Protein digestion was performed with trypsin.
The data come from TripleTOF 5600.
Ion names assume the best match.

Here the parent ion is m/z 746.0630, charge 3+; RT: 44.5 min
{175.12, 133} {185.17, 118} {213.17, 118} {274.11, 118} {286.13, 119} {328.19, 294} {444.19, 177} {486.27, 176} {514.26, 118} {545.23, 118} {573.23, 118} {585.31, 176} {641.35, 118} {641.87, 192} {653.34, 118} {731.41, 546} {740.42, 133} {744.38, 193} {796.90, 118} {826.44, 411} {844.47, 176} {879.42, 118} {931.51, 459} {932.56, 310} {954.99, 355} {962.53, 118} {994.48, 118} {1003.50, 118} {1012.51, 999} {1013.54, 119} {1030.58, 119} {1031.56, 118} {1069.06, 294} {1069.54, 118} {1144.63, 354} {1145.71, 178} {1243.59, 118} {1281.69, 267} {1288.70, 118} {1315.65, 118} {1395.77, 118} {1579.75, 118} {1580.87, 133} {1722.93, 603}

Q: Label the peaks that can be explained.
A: {"y(6)": 731.41, "y(8) +SI": 931.51, "y(9) +V": 1030.58, "y(10) +N": 1144.63, "y(11) +H": 1281.69, "y(11)++": 641.35, "y(14) +EGL": 1580.87, "y(15)++ +A": 826.44, "y(16) +A": 1722.93, "y(17)++ +W": 954.99, "y(18)++ +D": 1012.51, "y(19)++ +L": 1069.06, "b(3) +VLD": 328.19, "b(4) +W": 514.26, "b(5) +A": 585.31, "b(12)++": 653.34, "b(15)++ +SIS": 796.90, "y(18)-H2O++": 1003.50, "b(14)-H2O++": 744.38, "a(4)": 486.27}

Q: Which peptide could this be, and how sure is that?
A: VLDWAAEGLHNVSISQVELR (99%)